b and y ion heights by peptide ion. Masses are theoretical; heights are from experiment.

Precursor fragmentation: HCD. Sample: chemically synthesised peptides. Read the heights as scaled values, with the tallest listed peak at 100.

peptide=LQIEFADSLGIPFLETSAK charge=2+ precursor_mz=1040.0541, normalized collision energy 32
peak 147.113 / 2 = y1
peak 218.150 / 2 = y2
peak 242.150 / 78 = b2
peak 305.182 / 6 = y3
peak 355.234 / 16 = b3
peak 406.230 / 16 = y4
peak 484.277 / 12 = b4
peak 535.272 / 12 = y5
peak 631.345 / 5 = b5
peak 648.356 / 9 = y6
peak 795.425 / 2 = y7
peak 798.419 / 1 = y15²⁺
peak 817.409 / 3 = b7
peak 892.477 / 100 = y8
peak 904.441 / 3 = b8
peak 919.483 / 1 = y17²⁺
peak 1005.562 / 8 = y9
peak 1017.525 / 1 = b9
peak 1062.583 / 37 = y10
peak 1074.547 / 5 = b10
peak 1175.667 / 8 = y11
peak 1187.631 / 1 = b11
peak 1262.699 / 12 = y12
peak 1377.726 / 11 = y13
peak 1431.752 / 1 = b13
peak 1448.763 / 10 = y14
peak 1595.832 / 5 = y15
peak 1724.874 / 2 = y16
peak 1837.958 / 1 = y17

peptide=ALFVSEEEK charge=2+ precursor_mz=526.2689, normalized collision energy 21
peak 147.113 / 2 = y1
peak 185.128 / 44 = b2
peak 276.155 / 2 = y2
peak 332.197 / 24 = b3
peak 405.198 / 1 = y3
peak 431.265 / 9 = b4
peak 434.208 / 43 = y7²⁺
peak 490.750 / 5 = y8²⁺
peak 518.297 / 1 = b5
peak 534.241 / 4 = y4
peak 621.273 / 42 = y5
peak 647.340 / 1 = b6
peak 720.341 / 39 = y6
peak 776.383 / 1 = b7
peak 867.409 / 100 = y7
peak 905.425 / 1 = b8
peak 980.494 / 1 = y8

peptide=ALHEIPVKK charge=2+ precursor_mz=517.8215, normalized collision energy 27
peak 147.113 / 14 = y1
peak 185.128 / 2 = b2
peak 275.208 / 6 = y2
peak 322.187 / 15 = b3
peak 331.187 / 1 = b6²⁺
peak 374.276 / 1 = y3
peak 380.721 / 1 = b7²⁺
peak 425.761 / 100 = y7²⁺
peak 444.769 / 1 = b8²⁺
peak 451.230 / 13 = b4
peak 471.329 / 12 = y4
peak 482.303 / 8 = y8²⁺
peak 564.314 / 19 = b5
peak 584.413 / 7 = y5
peak 661.367 / 1 = b6
peak 713.456 / 13 = y6
peak 760.435 / 6 = b7
peak 850.515 / 6 = y7
peak 888.530 / 3 = b8

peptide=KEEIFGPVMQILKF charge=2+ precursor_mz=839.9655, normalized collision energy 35
peak 166.086 / 8 = y1
peak 258.145 / 23 = b2
peak 294.181 / 100 = y2
peak 387.187 / 28 = b3
peak 401.211 / 13 = b7²⁺
peak 407.265 / 26 = y3
peak 450.745 / 6 = b8²⁺
peak 488.288 / 1 = y8²⁺
peak 500.271 / 28 = b4
peak 516.265 / 8 = b9²⁺
peak 520.349 / 9 = y4
peak 580.294 / 9 = b10²⁺
peak 636.836 / 6 = b11²⁺
peak 647.340 / 25 = b5
peak 648.408 / 6 = y5
peak 693.378 / 2 = b12²⁺
peak 704.361 / 21 = b6
peak 757.426 / 2 = b13²⁺
peak 779.448 / 11 = y6
peak 801.414 / 2 = b7
peak 900.483 / 36 = b8
peak 975.570 / 13 = y8
peak 1031.523 / 21 = b9
peak 1032.591 / 30 = y9
peak 1159.582 / 35 = b10
peak 1179.659 / 25 = y10
peak 1272.666 / 23 = b11
peak 1292.744 / 6 = y11
peak 1385.750 / 10 = b12
peak 1421.786 / 4 = y12

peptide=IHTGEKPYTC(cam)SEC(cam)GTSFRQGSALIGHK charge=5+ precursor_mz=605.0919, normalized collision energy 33
peak 147.113 / 12 = y1
peak 227.642 / 10 = y4²⁺
peak 251.150 / 100 = b2
peak 284.172 / 22 = y2
peak 333.682 / 2 = b6²⁺
peak 341.193 / 62 = y3
peak 352.198 / 14 = b3
peak 409.219 / 2 = b4
peak 434.242 / 3 = y12³⁺
peak 454.277 / 67 = y4
peak 463.740 / 6 = b8²⁺
peak 514.264 / 11 = b9²⁺
peak 521.890 / 3 = b13³⁺
peak 533.809 / 6 = y10²⁺
peak 538.262 / 9 = b5
peak 540.275 / 9 = y15³⁺
peak 567.361 / 23 = y5
peak 583.290 / 10 = y16³⁺
peak 594.279 / 26 = b10²⁺
peak 607.344 / 25 = y11²⁺
peak 637.795 / 20 = b11²⁺
peak 638.398 / 8 = y6
peak 650.860 / 96 = y12²⁺
peak 666.357 / 10 = b6
peak 701.383 / 42 = y13²⁺
peak 702.317 / 15 = b12²⁺
peak 729.894 / 94 = y14²⁺
peak 766.341 / 4 = b20³⁺
peak 782.332 / 4 = b13²⁺
peak 795.351 / 8 = b21³⁺
peak 809.910 / 63 = y15²⁺
peak 874.431 / 9 = y16²⁺
peak 917.947 / 5 = y17²⁺
peak 1027.521 / 4 = b9

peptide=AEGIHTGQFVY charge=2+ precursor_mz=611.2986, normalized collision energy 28
peak 182.081 / 37 = y1
peak 201.087 / 5 = b2
peak 258.108 / 1 = b3
peak 281.150 / 12 = y2
peak 371.193 / 1 = b4
peak 397.693 / 6 = b8²⁺
peak 428.218 / 1 = y3
peak 471.227 / 14 = b9²⁺
peak 508.251 / 4 = b5
peak 520.762 / 2 = b10²⁺
peak 609.299 / 4 = b6
peak 666.321 / 2 = b7
peak 794.379 / 38 = b8
peak 851.405 / 1 = y7
peak 941.448 / 100 = b9
peak 964.489 / 1 = y8
peak 1021.510 / 5 = y9
peak 1040.516 / 31 = b10

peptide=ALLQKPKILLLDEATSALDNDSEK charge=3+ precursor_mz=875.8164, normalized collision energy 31
peak 147.113 / 32 = y1
peak 185.128 / 100 = b2
peak 298.213 / 26 = b3
peak 363.187 / 18 = y3
peak 426.271 / 19 = b4
peak 478.214 / 18 = y4
peak 592.257 / 46 = y5
peak 673.942 / 14 = b12²⁺
peak 707.284 / 42 = y6
peak 820.368 / 54 = y7
peak 891.405 / 66 = y8
peak 978.437 / 62 = y9
peak 1079.485 / 67 = y10
peak 1150.522 / 35 = y11
peak 1279.565 / 14 = y12
peak 1394.592 / 25 = y13

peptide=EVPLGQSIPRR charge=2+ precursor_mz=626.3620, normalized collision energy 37
peak 175.119 / 22 = y1
peak 229.118 / 7 = b2
peak 314.698 / 1 = y5²⁺
peak 326.171 / 2 = b3
peak 331.220 / 1 = y2
peak 378.727 / 1 = y6²⁺
peak 407.238 / 7 = y7²⁺
peak 428.273 / 9 = y3
peak 439.255 / 1 = b4
peak 463.780 / 7 = y8²⁺
peak 496.277 / 1 = b5
peak 512.307 / 100 = y9²⁺
peak 541.357 / 2 = y4
peak 561.841 / 13 = y10²⁺
peak 628.389 / 6 = y5
peak 756.448 / 3 = y6
peak 813.469 / 15 = y7
peak 824.451 / 1 = b8
peak 926.553 / 7 = y8
peak 1023.606 / 15 = y9
peak 1077.605 / 3 = b10